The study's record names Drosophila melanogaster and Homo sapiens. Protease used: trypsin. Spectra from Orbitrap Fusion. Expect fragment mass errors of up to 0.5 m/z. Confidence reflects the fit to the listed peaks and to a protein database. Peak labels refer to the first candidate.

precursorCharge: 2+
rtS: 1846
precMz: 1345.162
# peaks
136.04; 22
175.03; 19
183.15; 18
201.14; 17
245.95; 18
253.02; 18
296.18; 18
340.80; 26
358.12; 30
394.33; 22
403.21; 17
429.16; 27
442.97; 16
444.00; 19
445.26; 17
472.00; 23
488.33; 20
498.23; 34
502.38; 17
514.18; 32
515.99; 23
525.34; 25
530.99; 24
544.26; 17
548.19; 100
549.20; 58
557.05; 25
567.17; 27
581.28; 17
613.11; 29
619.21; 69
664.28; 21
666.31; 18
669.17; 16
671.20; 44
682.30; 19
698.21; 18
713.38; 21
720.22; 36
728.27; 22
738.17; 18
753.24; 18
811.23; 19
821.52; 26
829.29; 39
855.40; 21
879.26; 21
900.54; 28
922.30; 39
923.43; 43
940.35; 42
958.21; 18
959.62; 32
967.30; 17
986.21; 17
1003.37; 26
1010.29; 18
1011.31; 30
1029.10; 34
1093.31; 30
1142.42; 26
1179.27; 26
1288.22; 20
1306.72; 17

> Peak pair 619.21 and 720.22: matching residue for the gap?
gap=101.01; residue=threonine (T); residue mass=101.05

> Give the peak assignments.
136.04 [imm(Y)]; 175.03 [y1+]; 429.16 [b4+]; 514.18 [a5+]; 548.19 [y4+]; 619.21 [y5+]; 671.20 [b6+]; 720.22 [y6+]; 811.23 [b8-H2O+]; 829.29 [b8+]; 922.30 [y8+]; 940.35 [b9-H2O+]; 958.21 [b9+]; 1011.31 [b10-H2O+]; 1142.42 [b11+]

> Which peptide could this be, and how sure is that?
ALEDLESAEAINPDEAVTTTAPLYR
Certainty: secure, 99%

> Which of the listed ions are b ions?
b4, b6, b8, b9 and b11.

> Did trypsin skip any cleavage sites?
No missed sites.

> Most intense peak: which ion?
The annotation at m/z 548.19 is y4+, which stands for the last 4 residues (PLYR), charge 1+.

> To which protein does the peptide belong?
Tumor suppressor protein 101 (TSG101, Q9VVA7, Drosophila melanogaster), residues 322 to 346.